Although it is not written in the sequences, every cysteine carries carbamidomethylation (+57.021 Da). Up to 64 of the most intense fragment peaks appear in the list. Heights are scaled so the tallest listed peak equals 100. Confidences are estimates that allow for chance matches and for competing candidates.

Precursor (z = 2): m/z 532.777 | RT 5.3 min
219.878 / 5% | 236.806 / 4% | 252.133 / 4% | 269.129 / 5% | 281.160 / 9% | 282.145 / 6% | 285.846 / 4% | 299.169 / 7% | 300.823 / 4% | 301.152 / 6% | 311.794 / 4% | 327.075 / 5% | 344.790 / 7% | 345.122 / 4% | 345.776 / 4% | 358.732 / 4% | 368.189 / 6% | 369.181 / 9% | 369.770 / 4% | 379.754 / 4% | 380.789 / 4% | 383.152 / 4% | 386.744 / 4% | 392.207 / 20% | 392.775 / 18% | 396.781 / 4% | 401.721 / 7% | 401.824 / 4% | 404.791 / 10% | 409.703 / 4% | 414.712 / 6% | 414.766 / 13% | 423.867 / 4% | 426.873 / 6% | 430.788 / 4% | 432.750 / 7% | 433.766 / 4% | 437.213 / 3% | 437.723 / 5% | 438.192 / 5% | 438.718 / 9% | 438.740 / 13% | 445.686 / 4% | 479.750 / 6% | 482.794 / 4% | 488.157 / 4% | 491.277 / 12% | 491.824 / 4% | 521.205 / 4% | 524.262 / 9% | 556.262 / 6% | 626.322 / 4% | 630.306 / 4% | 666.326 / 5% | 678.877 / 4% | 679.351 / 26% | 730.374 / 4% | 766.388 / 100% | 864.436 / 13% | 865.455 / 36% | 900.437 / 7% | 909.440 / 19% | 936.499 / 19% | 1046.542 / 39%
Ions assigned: 281.16 is b3-H2O; 282.15 is b3-NH3; 299.17 is b3; 368.19 is b4-H2O; 392.21 is y4; 491.28 is y5; 524.26 is precursor-NH3++; 556.26 is b6-H2O; 679.35 is y7; 766.39 is y8; 865.46 is y9; 900.44 is b10-H2O; 936.50 is y10
Ranking:
#1 QAVSSTVSSAK (confidence 99%)
Modified residues: none
Elemental formula: C43H77N13O18
Monoisotopic mass: 1063.5510 Da
Cleavages seen: 6 of 10
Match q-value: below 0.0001
Observed mass: 1063.539 Da

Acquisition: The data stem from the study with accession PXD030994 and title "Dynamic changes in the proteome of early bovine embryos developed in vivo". The sample material stems from Bos taurus. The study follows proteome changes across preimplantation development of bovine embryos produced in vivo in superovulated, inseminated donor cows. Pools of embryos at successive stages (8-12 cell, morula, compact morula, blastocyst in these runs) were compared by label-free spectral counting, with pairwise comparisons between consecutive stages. Recorded for this sample: strain: Holstein (donor dams); material: pooled embryos; setting: developed in vivo; time: blastocyst. The digesting enzyme was trypsin. The experiment used timsTOF Pro as its mass spectrometer.